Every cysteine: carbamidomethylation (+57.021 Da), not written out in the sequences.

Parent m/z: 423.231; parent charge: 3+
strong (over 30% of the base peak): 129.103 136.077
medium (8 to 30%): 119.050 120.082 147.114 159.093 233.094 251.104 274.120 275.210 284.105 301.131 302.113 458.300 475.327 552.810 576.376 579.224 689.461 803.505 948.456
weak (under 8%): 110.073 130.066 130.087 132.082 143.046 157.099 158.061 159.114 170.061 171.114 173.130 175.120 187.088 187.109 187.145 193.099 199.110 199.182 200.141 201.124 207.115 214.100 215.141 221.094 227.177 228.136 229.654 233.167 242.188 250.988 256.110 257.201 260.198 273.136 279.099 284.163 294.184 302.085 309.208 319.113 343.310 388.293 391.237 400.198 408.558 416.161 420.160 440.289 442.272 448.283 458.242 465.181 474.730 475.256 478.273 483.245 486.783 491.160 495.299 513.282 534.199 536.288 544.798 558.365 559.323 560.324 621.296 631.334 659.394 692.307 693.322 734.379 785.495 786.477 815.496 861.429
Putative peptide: YDWNLTSLKK
Certainty: firm
Calculated mass: 1266.6608 Da | Explained intensity: 65% | Taxon: Homo sapiens | Precursor neutral mass: 1266.671 Da
Explained peaks: 129.103 is y1-H2O | 130.087 is y1-NH3 | 136.077 is imm(Y) | 147.114 is y1 | 159.093 is imm(W) | 173.130 is int SL-CO | 187.145 is int LT-CO | 200.141 is int NL-CO | 201.124 is int SL | 215.141 is int LT | 228.136 is int NL | 229.654 is y4-NH3^2 | 242.188 is int LK | 251.104 is a2 | 257.201 is y2-H2O | 273.136 is int WN-CO | 275.210 is y2 | 279.099 is b2 | 301.131 is int WN | 388.293 is y3 | 416.161 is int DWN | 458.300 is y4-NH3 | 465.181 is b3 | 475.327 is y4 | 486.783 is y8-NH3^2 | 495.299 is y8^2 | 552.810 is y9^2 | 558.365 is y5-H2O | 576.376 is y5 | 579.224 is b4 | 689.461 is y6 | 692.307 is b5 | 785.495 is y7-H2O | 786.477 is y7-NH3 | 803.505 is y7

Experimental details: Derived from Homo sapiens. Fragmentation was done with HCD.